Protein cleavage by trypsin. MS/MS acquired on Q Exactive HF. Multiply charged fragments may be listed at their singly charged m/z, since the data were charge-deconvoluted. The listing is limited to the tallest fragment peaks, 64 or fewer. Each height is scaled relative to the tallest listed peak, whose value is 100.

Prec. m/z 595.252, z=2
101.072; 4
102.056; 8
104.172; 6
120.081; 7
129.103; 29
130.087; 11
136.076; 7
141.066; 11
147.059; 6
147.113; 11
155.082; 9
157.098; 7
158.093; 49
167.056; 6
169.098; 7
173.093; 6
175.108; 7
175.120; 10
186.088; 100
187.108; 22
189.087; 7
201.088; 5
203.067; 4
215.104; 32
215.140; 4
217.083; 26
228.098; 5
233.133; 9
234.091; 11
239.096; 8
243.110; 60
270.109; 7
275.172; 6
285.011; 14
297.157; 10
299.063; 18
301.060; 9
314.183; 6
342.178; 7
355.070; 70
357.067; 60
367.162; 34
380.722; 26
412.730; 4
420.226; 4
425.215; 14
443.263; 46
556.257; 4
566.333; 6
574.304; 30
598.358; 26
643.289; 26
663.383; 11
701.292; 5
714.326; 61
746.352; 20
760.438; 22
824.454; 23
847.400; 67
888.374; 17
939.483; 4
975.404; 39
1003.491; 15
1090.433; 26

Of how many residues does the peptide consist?
The peptide has 10 residues.

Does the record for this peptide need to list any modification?
Yes. What should be reported: propionamide on C4.

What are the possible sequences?
VDSC[+71.0371]ASMYSR
Confidence in the match: 0.90
Other candidates: nothing close

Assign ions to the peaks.
136.076 is imm(Y); 158.093 is y1-NH3; 175.120 is y1; 187.108 is a2; 215.104 is b2; 425.215 is y3; 556.257 is y4; 643.289 is y5; 714.326 is y6; 888.374 is y7; 975.404 is y8; 1090.433 is y9